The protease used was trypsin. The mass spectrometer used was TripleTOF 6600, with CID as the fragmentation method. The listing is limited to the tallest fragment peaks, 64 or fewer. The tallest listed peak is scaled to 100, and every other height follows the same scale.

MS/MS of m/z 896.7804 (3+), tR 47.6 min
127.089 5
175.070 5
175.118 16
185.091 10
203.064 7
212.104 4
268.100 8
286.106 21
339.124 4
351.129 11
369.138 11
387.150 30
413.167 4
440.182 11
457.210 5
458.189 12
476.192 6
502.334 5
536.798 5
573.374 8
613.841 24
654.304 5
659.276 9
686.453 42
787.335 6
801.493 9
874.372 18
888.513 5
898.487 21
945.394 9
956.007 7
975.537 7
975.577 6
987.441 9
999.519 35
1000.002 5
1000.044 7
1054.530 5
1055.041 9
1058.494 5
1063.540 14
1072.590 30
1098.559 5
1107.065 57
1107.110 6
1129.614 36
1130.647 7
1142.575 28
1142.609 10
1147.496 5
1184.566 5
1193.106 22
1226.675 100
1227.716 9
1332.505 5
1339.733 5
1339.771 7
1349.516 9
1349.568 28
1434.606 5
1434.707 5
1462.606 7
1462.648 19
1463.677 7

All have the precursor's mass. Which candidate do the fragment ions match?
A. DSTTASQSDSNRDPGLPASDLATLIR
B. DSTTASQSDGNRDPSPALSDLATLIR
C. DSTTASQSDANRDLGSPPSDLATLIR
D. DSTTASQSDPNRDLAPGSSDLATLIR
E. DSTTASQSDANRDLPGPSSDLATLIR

The answer is DSTTASQSDANRDLPGPSSDLATLIR, option E.

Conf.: firm
What each peak is: 1226.675 -> y12 | 1107.065 -> y21(2+) | 686.453 -> y6 | 1129.614 -> y11 | 999.519 -> y19(2+) | 387.150 -> b4-H2O | 1072.590 -> y10 | 1349.568 -> b13 | 1142.575 -> y22(2+) | 613.841 -> y12(2+) | 1193.106 -> y23(2+) | 898.487 -> y17(2+) | 286.106 -> b3-H2O | 1462.648 -> b14 | 175.118 -> y1 | 1063.540 -> y20(2+) | 458.189 -> b5-H2O | 185.091 -> internal PS | 1055.041 -> y20-NH3(2+) | 801.493 -> y7 | 573.374 -> y5 | 203.064 -> b2 | 956.007 -> y18(2+) | 975.537 -> y9 | 1339.771 -> y13 | 476.192 -> b5 | 502.334 -> y4 | 888.513 -> y8 | 1098.559 -> y21-NH3(2+) | 1332.505 -> b13-NH3 | 175.070 -> a2 | 536.798 -> y10(2+) | 1054.530 -> y20-H2O(2+) | 1058.494 -> b21(2+)